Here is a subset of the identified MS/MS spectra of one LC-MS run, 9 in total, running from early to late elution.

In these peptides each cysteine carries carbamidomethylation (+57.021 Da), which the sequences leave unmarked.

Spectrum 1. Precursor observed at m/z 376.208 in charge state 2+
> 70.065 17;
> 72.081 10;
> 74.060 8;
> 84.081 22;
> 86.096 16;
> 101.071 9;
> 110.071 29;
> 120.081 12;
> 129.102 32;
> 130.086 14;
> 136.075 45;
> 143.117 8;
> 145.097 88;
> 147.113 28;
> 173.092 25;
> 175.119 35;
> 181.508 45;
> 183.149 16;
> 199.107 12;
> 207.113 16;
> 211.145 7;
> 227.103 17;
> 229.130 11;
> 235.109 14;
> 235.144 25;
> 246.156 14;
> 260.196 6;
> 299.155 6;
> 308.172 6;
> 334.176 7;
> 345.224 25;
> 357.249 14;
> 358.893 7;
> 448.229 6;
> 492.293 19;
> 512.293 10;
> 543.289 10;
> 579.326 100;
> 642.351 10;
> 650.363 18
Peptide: TASFVAR (98%)
Chemical formula: C33H54N10O10
Intensity explained: 49%
Backbone bonds with an ion: 6 of 6
Neutral mass: 750.401 Da
Ions assigned: 175.119 is y1; 246.156 is y2; 345.224 is y3; 492.293 is y4; 579.326 is y5; 650.363 is y6; 173.092 is b2; 229.130 is y2-17; 74.060 is a1; 145.097 is a2; 207.113 is internal SF-28; 235.109 is internal SF; 334.176 is internal SFV; 72.081 is V immonium; 120.081 is F immonium

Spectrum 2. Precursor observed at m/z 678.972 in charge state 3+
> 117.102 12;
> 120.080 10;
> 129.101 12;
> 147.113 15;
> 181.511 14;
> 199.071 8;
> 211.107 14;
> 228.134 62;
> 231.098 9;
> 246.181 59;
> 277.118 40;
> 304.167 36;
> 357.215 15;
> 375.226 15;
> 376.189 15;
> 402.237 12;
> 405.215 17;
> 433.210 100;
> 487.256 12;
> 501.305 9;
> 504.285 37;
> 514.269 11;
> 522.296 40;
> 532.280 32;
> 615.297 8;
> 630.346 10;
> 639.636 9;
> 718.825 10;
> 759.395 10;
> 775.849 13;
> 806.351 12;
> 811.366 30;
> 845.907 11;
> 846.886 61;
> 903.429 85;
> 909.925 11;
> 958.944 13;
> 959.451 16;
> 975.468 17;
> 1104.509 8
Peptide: ESEDDLNKESEEEVGPTK (90%)
Chemical formula: C82H131N21O39
Intensity explained: 12%
Backbone bonds with an ion: 8 of 17
Neutral mass: 2033.894 Da
Ions assigned: 147.113 is y1; 402.237 is y4; 501.305 is y5; 630.346 is y6; 759.395 is y7; 975.468 is y9; 1104.509 is y10; 909.925 is y16^2; 129.101 is y1-18; 199.071 is b2-18

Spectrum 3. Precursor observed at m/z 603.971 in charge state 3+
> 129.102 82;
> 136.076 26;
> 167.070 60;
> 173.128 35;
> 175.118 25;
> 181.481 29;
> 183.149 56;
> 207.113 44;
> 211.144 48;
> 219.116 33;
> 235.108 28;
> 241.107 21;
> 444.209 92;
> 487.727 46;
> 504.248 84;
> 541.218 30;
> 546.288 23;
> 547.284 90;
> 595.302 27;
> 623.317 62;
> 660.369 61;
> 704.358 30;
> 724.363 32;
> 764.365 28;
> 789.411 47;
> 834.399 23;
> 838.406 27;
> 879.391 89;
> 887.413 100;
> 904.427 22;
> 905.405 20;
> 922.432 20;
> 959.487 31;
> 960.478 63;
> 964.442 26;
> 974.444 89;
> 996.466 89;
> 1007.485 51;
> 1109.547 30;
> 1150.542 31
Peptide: KFSNQETSVEIGESVR (90%)
Chemical formula: C76H124N22O29
Intensity explained: 22%
Backbone bonds with an ion: 6 of 15
Neutral mass: 1808.891 Da
Ions assigned: 175.118 is y1; 547.284 is y5; 660.369 is y6; 789.411 is y7; 724.363 is y13^2; 922.432 is b8; 1150.542 is b10; 904.427 is b8-18; 905.405 is b8-17; 623.317 is b11-18^2

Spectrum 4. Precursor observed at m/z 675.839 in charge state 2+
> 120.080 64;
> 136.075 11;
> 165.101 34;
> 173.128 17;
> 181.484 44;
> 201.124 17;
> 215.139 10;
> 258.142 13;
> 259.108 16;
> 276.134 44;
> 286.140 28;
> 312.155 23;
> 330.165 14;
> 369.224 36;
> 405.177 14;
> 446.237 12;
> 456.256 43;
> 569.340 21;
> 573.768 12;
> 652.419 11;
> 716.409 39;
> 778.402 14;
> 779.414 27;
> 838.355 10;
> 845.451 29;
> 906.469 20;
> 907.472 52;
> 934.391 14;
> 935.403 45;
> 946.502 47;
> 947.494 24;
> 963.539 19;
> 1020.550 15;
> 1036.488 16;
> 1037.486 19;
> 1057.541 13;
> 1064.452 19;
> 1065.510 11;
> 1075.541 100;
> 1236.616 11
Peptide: FQETEFLSPPR (99%)
Chemical formula: C62H91N15O19
Intensity explained: 47%
Backbone bonds with an ion: 7 of 10
Neutral mass: 1349.663 Da
Ions assigned: 369.224 is y3; 456.256 is y4; 569.340 is y5; 716.409 is y6; 845.451 is y7; 946.502 is y8; 1075.541 is y9; 276.134 is b2; 405.177 is b3; 259.108 is b2-17; 173.128 is internal LS-28; 201.124 is internal LS; 120.080 is F immonium

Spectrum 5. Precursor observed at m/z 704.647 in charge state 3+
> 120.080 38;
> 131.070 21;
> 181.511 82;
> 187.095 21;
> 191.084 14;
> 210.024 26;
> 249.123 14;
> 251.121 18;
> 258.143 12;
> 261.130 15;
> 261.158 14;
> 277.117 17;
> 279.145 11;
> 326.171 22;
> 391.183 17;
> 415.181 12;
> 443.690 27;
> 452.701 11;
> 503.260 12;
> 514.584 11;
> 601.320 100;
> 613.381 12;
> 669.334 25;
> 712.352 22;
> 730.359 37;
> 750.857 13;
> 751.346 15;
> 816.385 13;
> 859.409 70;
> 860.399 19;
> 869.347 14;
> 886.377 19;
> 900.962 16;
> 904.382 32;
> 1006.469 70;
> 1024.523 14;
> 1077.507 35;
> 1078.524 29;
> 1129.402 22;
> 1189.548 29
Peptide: MNAQETATGMAFEEPIDEK (90%)
Chemical formula: C88H138N22O34S2
Intensity explained: 49%
Backbone bonds with an ion: 7 of 18
Neutral mass: 2110.919 Da
Ions assigned: 391.183 is y3; 601.320 is y5; 730.359 is y6; 859.409 is y7; 1006.469 is y8; 1077.507 is y9; 904.382 is b9; 258.143 is y2-18; 712.352 is y6-18; 886.377 is b9-18; 249.123 is internal FE-28; 277.117 is internal FE; 326.171 is internal PID; 120.080 is F immonium

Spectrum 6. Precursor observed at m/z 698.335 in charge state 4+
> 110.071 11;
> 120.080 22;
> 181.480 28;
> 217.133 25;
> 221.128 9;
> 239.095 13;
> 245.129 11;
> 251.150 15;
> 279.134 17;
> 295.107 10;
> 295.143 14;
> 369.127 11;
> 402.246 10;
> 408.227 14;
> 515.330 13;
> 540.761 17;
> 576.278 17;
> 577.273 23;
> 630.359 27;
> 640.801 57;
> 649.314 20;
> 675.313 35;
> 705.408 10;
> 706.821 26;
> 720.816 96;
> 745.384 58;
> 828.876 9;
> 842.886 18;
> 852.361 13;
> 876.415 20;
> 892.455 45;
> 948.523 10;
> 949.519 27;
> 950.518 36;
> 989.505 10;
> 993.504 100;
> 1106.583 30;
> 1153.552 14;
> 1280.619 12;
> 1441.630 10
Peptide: HLAEYTHVEAECPFLTFDDLLNR (99%)
Chemical formula: C125H184N32O39S
Intensity explained: 59%
Backbone bonds with an ion: 12 of 22
Neutral mass: 2789.311 Da
Ions assigned: 402.246 is y3; 515.330 is y4; 630.359 is y5; 745.384 is y6; 892.455 is y7; 993.504 is y8; 1106.583 is y9; 251.150 is b2; 540.761 is b9^2; 576.278 is b10^2; 640.801 is b11^2; 720.816 is b12^2; 842.886 is b14^2; 217.133 is internal PF-28; 245.129 is internal PF; 110.071 is H immonium; 120.080 is F immonium

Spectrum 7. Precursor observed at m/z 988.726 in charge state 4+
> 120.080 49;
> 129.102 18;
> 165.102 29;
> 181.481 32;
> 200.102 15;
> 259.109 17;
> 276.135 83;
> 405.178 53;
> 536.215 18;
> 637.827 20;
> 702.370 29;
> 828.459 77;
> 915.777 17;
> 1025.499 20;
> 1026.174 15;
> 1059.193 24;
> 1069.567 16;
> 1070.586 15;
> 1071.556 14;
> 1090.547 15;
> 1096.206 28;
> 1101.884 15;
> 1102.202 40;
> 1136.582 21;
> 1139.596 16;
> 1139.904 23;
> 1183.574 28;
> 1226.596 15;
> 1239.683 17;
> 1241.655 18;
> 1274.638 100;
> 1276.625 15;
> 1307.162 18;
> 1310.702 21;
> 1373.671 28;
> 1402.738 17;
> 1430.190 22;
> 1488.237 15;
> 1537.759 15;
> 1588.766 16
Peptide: FQEMIETTLDMDQVENHEFLVKPSFDPNLSELR (90%)
Chemical formula: C174H267N43O58S2
Intensity explained: 47%
Backbone bonds with an ion: 10 of 32
Neutral mass: 3950.875 Da
Ions assigned: 828.459 is y7; 1090.547 is y9; 1274.638 is y11; 637.827 is y11^2; 1402.738 is y12; 1071.556 is y18^2; 1307.162 is y22^2; 1430.190 is y24^2; 276.135 is b2; 405.178 is b3; 536.215 is b4; 259.109 is b2-17; 120.080 is F immonium

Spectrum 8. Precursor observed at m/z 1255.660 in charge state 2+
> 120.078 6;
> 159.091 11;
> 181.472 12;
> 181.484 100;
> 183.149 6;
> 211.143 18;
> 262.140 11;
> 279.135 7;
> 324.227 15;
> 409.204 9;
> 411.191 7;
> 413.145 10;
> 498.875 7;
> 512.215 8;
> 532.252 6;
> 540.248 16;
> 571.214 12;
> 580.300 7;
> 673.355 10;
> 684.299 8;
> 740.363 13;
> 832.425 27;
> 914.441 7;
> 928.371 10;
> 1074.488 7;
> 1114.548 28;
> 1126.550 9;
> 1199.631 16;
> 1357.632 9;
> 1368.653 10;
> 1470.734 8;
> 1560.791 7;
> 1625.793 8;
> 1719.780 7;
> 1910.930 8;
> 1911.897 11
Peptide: IPILYGEVEKLEESAVTVMFDK (90%)
Chemical formula: C115H184N24O36S
Intensity explained: 29%
Backbone bonds with an ion: 10 of 21
Neutral mass: 2509.305 Da
Ions assigned: 262.140 is y2; 409.204 is y3; 540.248 is y4; 740.363 is y6; 1126.550 is y10; 1368.653 is y12; 1625.793 is y14; 1910.930 is y17; 211.143 is b2; 324.227 is b3; 183.149 is a2; 673.355 is internal PILYGE; 120.078 is F immonium

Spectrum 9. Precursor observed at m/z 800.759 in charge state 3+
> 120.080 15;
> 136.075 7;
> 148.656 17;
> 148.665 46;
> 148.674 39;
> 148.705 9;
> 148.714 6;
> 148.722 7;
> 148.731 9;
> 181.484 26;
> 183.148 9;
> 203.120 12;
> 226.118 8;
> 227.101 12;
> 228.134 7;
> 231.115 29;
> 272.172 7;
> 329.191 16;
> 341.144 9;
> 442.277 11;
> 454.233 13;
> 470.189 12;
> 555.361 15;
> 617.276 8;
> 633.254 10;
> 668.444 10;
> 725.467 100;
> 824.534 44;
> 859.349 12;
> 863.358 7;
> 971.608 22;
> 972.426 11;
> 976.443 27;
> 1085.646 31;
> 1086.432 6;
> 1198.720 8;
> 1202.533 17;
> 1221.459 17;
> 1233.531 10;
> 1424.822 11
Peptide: VMIPQDEYPEINFVGLLIGPR (99%)
Chemical formula: C111H174N26O31S
Intensity explained: 65%
Backbone bonds with an ion: 12 of 20
Neutral mass: 2399.255 Da
Ions assigned: 272.172 is y2; 329.191 is y3; 442.277 is y4; 555.361 is y5; 668.444 is y6; 725.467 is y7; 824.534 is y8; 971.608 is y9; 1085.646 is y10; 1198.720 is y11; 1424.822 is y13; 231.115 is b2; 976.443 is b8; 1202.533 is b10; 203.120 is a2; 226.118 is internal PQ; 227.101 is internal PE; 228.134 is internal IN; 341.144 is internal PQD; 454.233 is internal IPQD; 470.189 is internal PQDE; 633.254 is internal PQDEY; 120.080 is F immonium; 136.075 is Y immonium

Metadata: Species sampled: Homo sapiens. Sample details: strain: HEK293T; material: cells; genotype: overexpression of FLAG-tagged LARS; extract: anti-FLAG affinity purification, in-gel digest of LARS band. Cleavage enzyme: trypsin. The data come from Orbitrap Eclipse.